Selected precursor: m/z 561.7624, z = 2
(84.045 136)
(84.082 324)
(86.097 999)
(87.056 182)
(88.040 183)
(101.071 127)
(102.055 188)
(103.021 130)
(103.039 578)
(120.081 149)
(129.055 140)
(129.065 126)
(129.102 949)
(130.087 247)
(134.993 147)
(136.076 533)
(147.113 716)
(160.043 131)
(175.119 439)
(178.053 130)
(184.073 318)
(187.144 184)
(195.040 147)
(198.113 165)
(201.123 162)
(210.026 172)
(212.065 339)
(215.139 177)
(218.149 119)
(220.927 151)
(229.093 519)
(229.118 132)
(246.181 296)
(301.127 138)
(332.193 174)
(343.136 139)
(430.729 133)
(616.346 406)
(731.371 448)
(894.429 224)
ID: NNYDGNLNAK (99%)
Theoretical neutral mass: 1121.5102 Da
Precursor error: +0.1 ppm
Matched intensity: 59%
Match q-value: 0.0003
From protein: DNA replication licensing factor MCM2 (MCM2, P29469)
Residues: 432-441
Taxon: Saccharomyces cerevisiae
Residues whose order the peaks leave open: G5-L7
Peak labels:
84.082 Imm-K-NH3
86.097 Imm-L/I
87.056 a1
88.040 Imm-D
129.102 y1-H2O
130.087 y1-NH3
136.076 Imm-Y
147.113 y1
201.123 y2-NH3
212.065 b2-NH3
218.149 y2
229.093 b2
332.193 y3
616.346 y6
731.371 y7
894.429 y8

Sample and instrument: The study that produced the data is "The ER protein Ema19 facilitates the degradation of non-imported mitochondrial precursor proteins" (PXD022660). The study's record names Chlamydomonas reinhardtii and Saccharomyces cerevisiae. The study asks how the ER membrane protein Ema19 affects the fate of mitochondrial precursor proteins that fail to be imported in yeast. Sample details: material: cell lysate; medium: full medium with 2% glucose; extract: GFP-Trap co-immunoprecipitation, on-bead tryptic digest. The digesting enzyme was trypsin. These spectra were measured on Q Exactive HF. The software merged each recognised isotope cluster into one peak at charge 1.